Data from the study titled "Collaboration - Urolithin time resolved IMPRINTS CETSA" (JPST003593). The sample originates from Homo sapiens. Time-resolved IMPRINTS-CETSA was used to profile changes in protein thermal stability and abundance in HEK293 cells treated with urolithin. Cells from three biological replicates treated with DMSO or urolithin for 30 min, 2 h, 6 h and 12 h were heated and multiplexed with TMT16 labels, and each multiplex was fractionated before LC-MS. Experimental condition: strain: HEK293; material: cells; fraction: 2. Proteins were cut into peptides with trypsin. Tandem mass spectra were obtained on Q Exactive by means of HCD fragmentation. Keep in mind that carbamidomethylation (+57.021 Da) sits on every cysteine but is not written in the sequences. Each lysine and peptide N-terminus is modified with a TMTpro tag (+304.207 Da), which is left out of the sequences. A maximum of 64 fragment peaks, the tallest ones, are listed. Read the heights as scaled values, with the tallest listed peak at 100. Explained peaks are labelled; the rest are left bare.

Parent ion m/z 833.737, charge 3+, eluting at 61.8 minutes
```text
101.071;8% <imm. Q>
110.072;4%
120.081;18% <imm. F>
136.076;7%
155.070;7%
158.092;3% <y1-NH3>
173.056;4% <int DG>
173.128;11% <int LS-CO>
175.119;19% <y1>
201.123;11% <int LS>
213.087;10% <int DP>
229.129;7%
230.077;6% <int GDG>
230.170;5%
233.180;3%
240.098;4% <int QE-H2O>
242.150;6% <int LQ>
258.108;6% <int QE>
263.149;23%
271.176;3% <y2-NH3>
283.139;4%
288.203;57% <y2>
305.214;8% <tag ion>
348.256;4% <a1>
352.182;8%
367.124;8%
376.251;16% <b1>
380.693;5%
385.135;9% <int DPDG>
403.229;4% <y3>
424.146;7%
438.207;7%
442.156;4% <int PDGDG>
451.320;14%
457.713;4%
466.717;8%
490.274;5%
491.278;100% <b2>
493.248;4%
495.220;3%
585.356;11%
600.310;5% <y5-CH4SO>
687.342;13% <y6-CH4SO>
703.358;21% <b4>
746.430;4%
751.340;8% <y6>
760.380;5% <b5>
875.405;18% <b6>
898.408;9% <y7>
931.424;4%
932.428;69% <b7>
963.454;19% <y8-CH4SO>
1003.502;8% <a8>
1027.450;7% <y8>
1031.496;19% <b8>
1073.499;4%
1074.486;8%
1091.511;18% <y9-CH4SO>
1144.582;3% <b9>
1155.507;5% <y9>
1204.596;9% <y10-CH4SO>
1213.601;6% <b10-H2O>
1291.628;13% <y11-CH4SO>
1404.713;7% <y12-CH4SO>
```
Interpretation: ADPDGDGVLSLQEFSNM(+15.99)DLR
Estimated confidence: 99%
Mods: oxidation on M17
Theoretical neutral mass: 2498.1920 Da
Bond coverage: 15 of 19
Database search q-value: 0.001
From protein: Transmembrane prolyl 4-hydroxylase (P4HTM, Q9NXG6)
Residues the ladder does not order: P3-D4, S10-L11, S15-M17